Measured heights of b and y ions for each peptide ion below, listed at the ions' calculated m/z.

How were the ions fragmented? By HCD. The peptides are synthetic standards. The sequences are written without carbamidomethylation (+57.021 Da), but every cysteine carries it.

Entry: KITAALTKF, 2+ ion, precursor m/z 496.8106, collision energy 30
<pre>
166.09;0.20 (y1)
242.19;0.20 (b2)
294.18;0.40 (y2)
343.23;0.14 (b3)
395.23;0.26 (y3)
414.27;0.11 (b4)
485.31;0.14 (b5)
508.31;0.11 (y4)
579.35;0.11 (y5)
598.39;0.26 (b6)
650.39;0.14 (y6)
699.44;0.37 (b7)
751.43;1.00 (y7)
827.53;0.09 (b8)
864.52;0.34 (y8)
</pre>

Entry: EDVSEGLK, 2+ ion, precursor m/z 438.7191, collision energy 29
<pre>
147.11;0.18 (y1)
245.08;0.08 (b2)
260.20;0.07 (y2)
316.68;0.05 (y6^2)
317.22;0.29 (y3)
446.26;0.18 (y4)
533.29;1.00 (y5)
632.36;0.25 (y6)
747.39;0.07 (y7)
</pre>

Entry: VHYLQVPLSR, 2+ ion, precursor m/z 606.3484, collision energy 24
<pre>
175.12;0.02 (y1)
237.13;1.00 (b2)
400.20;0.42 (b3)
472.29;0.24 (y4)
513.28;0.13 (b4)
556.81;0.60 (y9^2)
571.36;0.16 (y5)
641.34;0.11 (b5)
699.41;0.25 (y6)
740.41;0.14 (b6)
812.50;0.36 (y7)
975.56;1.00 (y8)
</pre>

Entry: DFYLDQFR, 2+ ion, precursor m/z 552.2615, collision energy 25
<pre>
175.12;0.05 (y1)
263.10;0.67 (b2)
283.14;0.02 (y4^2)
322.19;0.07 (y2)
421.21;0.28 (y6^2)
426.17;0.33 (b3)
450.25;0.16 (y3)
494.75;0.02 (y7^2)
539.25;0.02 (b4)
565.27;0.78 (y4)
678.36;0.93 (y5)
841.42;1.00 (y6)
</pre>

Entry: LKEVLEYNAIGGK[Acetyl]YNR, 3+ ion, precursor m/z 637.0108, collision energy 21
<pre>
242.19;0.01 (b2)
289.16;0.03 (y2)
311.67;0.01 (y4^2)
340.18;0.03 (y5^2)
368.69;0.17 (y6^2)
425.23;0.17 (y7^2)
452.23;0.07 (y3)
460.75;0.03 (y8^2)
470.30;0.03 (b4)
495.27;0.06 (b8^2)
517.77;0.02 (y9^2)
530.79;0.26 (b9^2)
583.38;0.03 (b5)
587.33;0.08 (b10^2)
599.30;0.03 (y10^2)
615.84;0.03 (b11^2)
622.33;0.03 (y4)
663.83;0.01 (y11^2)
679.35;0.14 (y5)
712.42;0.05 (b6)
720.37;0.02 (y12^2)
729.40;0.02 (b13^2)
736.37;1.00 (y6)
849.46;0.17 (y7)
875.49;0.03 (b7)
920.49;0.04 (y8)
989.53;0.04 (b8)
1034.54;0.01 (y9)
1060.57;0.34 (b9)
1173.65;0.07 (b10)
1230.67;0.01 (b11)
</pre>

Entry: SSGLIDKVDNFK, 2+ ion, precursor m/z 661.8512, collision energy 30
<pre>
147.11;0.43 (y1)
175.07;0.17 (b2)
232.09;0.61 (b3)
294.18;0.26 (y2)
345.18;0.87 (b4)
408.22;0.39 (y3)
433.22;0.04 (y7^2)
458.26;0.17 (b5)
489.77;0.26 (y8^2)
523.25;0.26 (y4)
546.31;0.22 (y9^2)
573.29;0.09 (b6)
574.82;0.74 (y10^2)
618.34;0.39 (y11^2)
622.32;0.35 (y5)
750.41;0.35 (y6)
800.45;0.13 (b8)
865.44;1.00 (y7)
915.48;0.22 (b9)
978.53;0.83 (y8)
1029.52;0.17 (b10)
1091.61;0.04 (y9)
1148.63;0.17 (y10)
1176.59;0.09 (b11)
</pre>

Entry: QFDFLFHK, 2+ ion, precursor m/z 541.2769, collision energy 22
<pre>
147.11;0.39 (y1)
276.13;0.40 (b2)
284.17;0.41 (y2)
346.20;0.25 (y5^2)
391.16;0.13 (b3)
403.71;0.19 (y6^2)
431.24;0.59 (y3)
468.22;0.20 (b7^2)
477.25;0.11 (y7^2)
538.23;0.05 (b4)
544.32;0.54 (y4)
651.31;0.06 (b5)
691.39;0.36 (y5)
798.38;0.04 (b6)
806.42;1.00 (y6)
935.44;0.16 (b7)
953.49;0.18 (y7)
</pre>

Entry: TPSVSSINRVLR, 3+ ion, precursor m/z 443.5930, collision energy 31
<pre>
175.12;0.06 (y1)
199.11;0.06 (b2)
429.27;0.04 (y7^2)
472.79;0.30 (y8^2)
522.32;0.27 (y9^2)
565.84;1.00 (y10^2)
614.36;0.22 (y11^2)
</pre>